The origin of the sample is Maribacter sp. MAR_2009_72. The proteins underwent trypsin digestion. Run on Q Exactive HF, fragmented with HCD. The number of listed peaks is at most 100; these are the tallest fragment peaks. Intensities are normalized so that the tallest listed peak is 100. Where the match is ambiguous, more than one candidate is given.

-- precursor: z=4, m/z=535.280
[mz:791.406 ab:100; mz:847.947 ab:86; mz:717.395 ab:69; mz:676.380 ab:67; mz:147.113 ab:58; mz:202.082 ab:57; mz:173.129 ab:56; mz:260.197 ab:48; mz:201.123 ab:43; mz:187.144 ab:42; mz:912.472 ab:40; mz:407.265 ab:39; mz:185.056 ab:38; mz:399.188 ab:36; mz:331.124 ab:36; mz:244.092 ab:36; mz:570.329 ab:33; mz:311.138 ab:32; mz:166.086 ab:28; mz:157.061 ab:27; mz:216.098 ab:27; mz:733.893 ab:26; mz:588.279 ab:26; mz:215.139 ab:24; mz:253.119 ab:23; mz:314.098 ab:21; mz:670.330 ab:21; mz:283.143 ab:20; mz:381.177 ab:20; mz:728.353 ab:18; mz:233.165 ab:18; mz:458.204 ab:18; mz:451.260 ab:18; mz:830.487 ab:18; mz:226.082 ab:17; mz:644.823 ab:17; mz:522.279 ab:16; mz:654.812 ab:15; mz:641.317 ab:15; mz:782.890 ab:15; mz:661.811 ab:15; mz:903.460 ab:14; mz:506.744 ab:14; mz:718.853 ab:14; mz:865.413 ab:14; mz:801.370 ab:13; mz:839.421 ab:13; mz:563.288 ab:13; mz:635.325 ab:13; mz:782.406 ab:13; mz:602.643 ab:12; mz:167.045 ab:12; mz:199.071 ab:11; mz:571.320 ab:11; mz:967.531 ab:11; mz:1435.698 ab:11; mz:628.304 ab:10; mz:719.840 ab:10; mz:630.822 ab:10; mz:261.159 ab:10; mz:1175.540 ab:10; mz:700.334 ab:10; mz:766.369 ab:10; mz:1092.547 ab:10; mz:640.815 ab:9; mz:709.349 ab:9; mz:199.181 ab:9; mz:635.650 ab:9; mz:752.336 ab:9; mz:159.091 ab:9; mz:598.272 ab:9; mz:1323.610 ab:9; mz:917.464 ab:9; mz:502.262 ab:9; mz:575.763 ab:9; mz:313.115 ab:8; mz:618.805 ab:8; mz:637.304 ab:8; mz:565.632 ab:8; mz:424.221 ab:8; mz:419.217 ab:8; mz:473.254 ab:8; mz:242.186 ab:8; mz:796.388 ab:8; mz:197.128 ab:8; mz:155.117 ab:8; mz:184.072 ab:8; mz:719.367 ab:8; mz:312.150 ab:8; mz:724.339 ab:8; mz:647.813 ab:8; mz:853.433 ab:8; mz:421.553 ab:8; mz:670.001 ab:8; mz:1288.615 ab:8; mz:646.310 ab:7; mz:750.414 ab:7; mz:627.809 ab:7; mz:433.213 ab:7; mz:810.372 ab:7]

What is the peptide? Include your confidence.
LSNEIDDLRDHIFYFIK - very strong

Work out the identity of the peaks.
[(147.113, "y1"), (173.129, "a2"), (184.072, "internal SN-H2O"), (201.123, "b2"), (202.082, "internal SN"), (216.098, "internal NE-CO"), (226.082, "internal NE-H2O"), (233.165, "internal IF-CO"), (242.186, "y2-H2O"), (244.092, "internal NE"), (260.197, "y2"), (261.159, "internal IF"), (283.143, "internal FY-CO"), (311.138, "internal FY"), (313.115, "internal SNE-H2O"), (331.124, "internal SNE"), (407.265, "y3"), (424.221, "internal IFY"), (451.260, "y10(3+)"), (458.204, "internal FYF"), (522.279, "internal LRDH"), (565.632, "y13(3+)"), (570.329, "y4"), (654.812, "b11(2+)"), (676.380, "y10(2+)"), (717.395, "y5"), (733.893, "y11(2+)"), (782.406, "y12-H2O(2+)"), (782.890, "y12-NH3(2+)"), (791.406, "y12(2+)"), (830.487, "y6"), (847.947, "y13(2+)"), (903.460, "y14-H2O(2+)"), (912.472, "y14(2+)"), (967.531, "y7")]